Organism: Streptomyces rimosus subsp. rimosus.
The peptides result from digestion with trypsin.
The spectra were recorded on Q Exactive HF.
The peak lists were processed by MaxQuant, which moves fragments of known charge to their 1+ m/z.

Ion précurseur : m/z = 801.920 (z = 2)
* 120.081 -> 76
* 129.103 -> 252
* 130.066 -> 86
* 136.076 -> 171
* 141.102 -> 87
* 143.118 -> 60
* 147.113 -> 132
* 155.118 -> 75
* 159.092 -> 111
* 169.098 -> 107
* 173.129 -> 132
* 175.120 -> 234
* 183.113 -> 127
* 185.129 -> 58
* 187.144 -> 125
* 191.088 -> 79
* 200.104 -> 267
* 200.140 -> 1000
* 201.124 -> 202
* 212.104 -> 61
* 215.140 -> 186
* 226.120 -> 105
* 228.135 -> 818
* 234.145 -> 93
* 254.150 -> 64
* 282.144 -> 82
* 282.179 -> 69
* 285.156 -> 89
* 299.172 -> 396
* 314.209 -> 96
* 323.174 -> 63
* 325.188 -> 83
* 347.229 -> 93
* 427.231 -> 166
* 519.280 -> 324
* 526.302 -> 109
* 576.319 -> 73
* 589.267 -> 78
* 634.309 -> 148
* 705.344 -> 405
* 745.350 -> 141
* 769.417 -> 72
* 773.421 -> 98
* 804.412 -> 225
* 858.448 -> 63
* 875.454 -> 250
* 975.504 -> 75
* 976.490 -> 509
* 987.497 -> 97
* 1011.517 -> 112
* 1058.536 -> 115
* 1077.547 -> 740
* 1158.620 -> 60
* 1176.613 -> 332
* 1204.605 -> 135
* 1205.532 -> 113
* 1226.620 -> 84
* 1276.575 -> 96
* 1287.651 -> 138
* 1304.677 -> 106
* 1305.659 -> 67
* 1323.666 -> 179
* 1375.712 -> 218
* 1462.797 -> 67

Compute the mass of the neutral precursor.
Taking the proton mass 1.00728 off the m/z and then multiplying by 2 gives 1601.825 Da.

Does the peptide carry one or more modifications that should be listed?
No, there is none to report.

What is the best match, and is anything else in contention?
NIAQVTTAVADGDLSK (almost certain, 99%)

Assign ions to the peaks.
y1+ +K (147.113), y2+ +S (234.145), y3+ +L (347.229), y5+ +GD (519.280), y6+ +D (634.309), y7+ +A (705.344), y8+ +V (804.412), y9+ +A (875.454), y10+ +T (976.490), y11+ +T (1077.547), y12+ +V (1176.613), y13+ +Q (1304.677), y14+ +A (1375.712), b2+ +NI (228.135), b3+ +A (299.172), b4+ +Q (427.231), b5+ +V (526.302), y1-H2O+ (129.103), y13-NH3+ (1287.651), b3-NH3+ (282.144), a2+ (200.140), int VT-CO (173.129), int VT-H2O (183.113), int IA (185.129), int AQ (200.104), int VT (201.124)

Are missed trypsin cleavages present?
None were missed.

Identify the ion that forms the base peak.
The peak at m/z 200.140 is a2+: the first 2 residues (NI), charge 1+, minus CO.